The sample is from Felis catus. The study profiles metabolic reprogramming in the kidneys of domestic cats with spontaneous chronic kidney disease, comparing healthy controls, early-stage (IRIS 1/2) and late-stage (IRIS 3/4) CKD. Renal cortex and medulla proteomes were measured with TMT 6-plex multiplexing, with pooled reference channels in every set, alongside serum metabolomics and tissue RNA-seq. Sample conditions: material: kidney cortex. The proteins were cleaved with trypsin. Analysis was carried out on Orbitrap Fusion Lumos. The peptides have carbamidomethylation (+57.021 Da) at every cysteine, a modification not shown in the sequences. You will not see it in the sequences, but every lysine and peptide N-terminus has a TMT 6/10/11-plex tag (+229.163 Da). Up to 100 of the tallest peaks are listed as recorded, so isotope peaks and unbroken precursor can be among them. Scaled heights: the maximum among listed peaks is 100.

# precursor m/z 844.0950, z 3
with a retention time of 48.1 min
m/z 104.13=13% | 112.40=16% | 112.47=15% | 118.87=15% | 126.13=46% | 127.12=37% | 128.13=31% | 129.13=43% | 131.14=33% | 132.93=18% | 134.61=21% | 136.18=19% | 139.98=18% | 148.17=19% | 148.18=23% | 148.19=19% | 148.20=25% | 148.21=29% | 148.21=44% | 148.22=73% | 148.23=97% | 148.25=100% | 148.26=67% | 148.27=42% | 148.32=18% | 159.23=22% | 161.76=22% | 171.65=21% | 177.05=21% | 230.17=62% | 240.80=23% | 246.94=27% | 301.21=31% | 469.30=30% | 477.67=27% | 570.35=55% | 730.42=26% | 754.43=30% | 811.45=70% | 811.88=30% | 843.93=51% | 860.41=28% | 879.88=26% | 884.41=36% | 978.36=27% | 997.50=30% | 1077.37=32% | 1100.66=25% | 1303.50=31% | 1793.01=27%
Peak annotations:
| m/z | ion |
|---|---|
| 126.13 | reporter ion |
| 127.12 | reporter ion |
| 128.13 | reporter ion |
| 129.13 | reporter ion |
| 131.14 | reporter ion |
| 230.17 | intact tag |
| 301.21 | b1 |
| 469.30 | b3 |
| 570.35 | b4 |
| 754.43 | b6 |
| 811.45 | b7 |
| 811.88 | y15 2+ |
| 860.41 | y16 2+ |
| 884.41 | y8 |
| 997.50 | y9 |
Proposed sequence: APATPSGPPPTSDQLTHVDAEGR
Probability correct: 90%
Mods: only the fixed ones | Precursor error: -1.2 ppm | Cleavages seen: 8 of 22 | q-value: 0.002 | Protein: Radical SAM core domain-containing protein (MOCS1, A0ABI7ZWZ7) | Neutral mass: 2529.263 Da | Order taken from the database: P2-A3, P5-S6, P9-Q14, T16-R23